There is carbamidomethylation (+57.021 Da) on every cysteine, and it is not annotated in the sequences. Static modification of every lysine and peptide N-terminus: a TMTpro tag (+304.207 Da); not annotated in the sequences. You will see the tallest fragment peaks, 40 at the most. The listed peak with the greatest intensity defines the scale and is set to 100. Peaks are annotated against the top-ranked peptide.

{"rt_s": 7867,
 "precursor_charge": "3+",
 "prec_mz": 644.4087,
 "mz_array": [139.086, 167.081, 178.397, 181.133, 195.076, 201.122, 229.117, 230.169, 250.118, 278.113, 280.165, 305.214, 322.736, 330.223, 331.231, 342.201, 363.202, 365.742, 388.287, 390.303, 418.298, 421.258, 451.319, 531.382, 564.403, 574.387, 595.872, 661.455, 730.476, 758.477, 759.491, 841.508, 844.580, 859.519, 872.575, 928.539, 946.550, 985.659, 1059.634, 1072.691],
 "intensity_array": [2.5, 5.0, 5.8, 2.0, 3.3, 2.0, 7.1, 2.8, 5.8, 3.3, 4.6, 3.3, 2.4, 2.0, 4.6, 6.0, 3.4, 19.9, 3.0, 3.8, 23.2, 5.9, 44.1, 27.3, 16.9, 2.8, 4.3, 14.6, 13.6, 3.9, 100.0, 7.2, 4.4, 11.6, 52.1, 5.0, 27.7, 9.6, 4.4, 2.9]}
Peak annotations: 139.09 (internal S[Dehydrated]P-CO), 167.08 (internal S[Dehydrated]P), 201.12 (internal IS), 229.12 (internal LD), 280.17 (internal S[Dehydrated]PI), 305.21 (whole tag), 331.23 (y3^2), 342.20 (internal ILD), 365.74 (y4^2), 390.30 (a1), 418.30 (b1), 421.26 (y5-H2O^2), 451.32 (y1), 531.38 (b2), 564.40 (y2), 661.46 (y3), 730.48 (y4), 759.49 (b4), 841.51 (y5-H2O), 844.58 (a5), 859.52 (y5), 872.58 (b5), 928.54 (y6-H2O), 946.55 (y6), 985.66 (b6), 1059.63 (y7), 1072.69 (b7)
Peptide: IILDLISES[Dehydrated]PIK
Reliability: fairly high
PTMs: dehydration on S9
Molecular formula: C78[13C]14H157N15[15N]4O24
Precursor error: +2.2 ppm
Backbone bonds with an ion: 10 of 11
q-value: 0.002
Source protein: Heterogeneous nuclear ribonucleoprotein K (HNRNPK, P61978)
Location: 208-219
Observed mass: 1930.204 Da

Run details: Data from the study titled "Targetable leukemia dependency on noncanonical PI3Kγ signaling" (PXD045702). This sample is of Homo sapiens origin. Recorded for this sample: extract: phosphopeptide enrichment (Fe-NTA). Digestion was done with trypsin. The instrument in this experiment was Orbitrap Fusion Lumos; ions were fragmented by HCD.